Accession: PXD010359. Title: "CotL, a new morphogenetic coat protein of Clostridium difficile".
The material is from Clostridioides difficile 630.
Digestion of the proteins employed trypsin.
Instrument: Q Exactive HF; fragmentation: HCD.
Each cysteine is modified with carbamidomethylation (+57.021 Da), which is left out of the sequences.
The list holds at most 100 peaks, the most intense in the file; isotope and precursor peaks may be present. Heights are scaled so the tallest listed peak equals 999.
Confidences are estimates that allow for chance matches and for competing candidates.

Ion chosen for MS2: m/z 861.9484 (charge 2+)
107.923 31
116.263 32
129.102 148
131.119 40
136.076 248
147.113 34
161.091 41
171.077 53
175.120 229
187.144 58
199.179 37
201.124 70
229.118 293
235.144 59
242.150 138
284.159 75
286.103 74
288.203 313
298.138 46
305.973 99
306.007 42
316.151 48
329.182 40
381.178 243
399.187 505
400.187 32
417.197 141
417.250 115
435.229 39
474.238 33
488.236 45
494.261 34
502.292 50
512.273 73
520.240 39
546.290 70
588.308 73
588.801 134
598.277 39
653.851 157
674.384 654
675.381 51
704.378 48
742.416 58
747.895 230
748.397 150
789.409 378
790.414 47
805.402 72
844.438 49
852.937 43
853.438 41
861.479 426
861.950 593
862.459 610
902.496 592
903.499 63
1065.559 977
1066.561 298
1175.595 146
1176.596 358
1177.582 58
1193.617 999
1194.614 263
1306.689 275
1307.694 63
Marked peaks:
- 175.12: y1 +R
- 288.20: y2 +I
- 417.25: y3 +E
- 546.29: y4 +E
- 674.38: y5 +K
- 789.41: y6 +D
- 902.50: y7 +L
- 1065.56: y8 +Y
- 1193.62: y9 +Q
- 653.85: y10 2+ +I
- 704.38: y11 2+ +T
- 747.90: y12 2+ +S
- 805.40: y13 2+ +D
- 229.12: b2 +LD
- 316.15: b3 +S
- 417.20: b4 +T
- 1176.60: y9-NH3
- 588.31: y9-H2O 2+
- 588.80: y9-NH3 2+
- 298.14: b3-H2O
- 399.19: b4-H2O
- 512.27: b5-H2O
- 201.12: a2
- 852.94: precursor-H2O 2+
- 861.95: precursor 2+
- 242.15: int. IQ
- 520.24: int. QYLD
- 136.08: Y immonium
- 400.19: b4-H2O M+1
- 748.40: y12 2+ M+1
- 790.41: y6 M+1
- 853.44: precursor-H2O 2+ M+1
- 862.46: precursor 2+ M+1
- 903.50: y7 M+1
- 1066.56: y8 M+1
- 1194.61: y9 M+1
Leading candidate: LDSTIQYLDKEEIR
ID confidence: 99%
Elemental formula: C75H123N19O27 | Calculated mass: 1721.8836 Da | Precursor error: -0.8 ppm | Cleavages seen: 13 of 13 | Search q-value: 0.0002 | Protein: Metallo-beta-lactamase superfamily protein (CD630_08290, Q18A27) | Location: 225-238 | Species: Clostridioides difficile | Measured neutral mass: 1721.882 Da | Order not fixed by the main ion series: none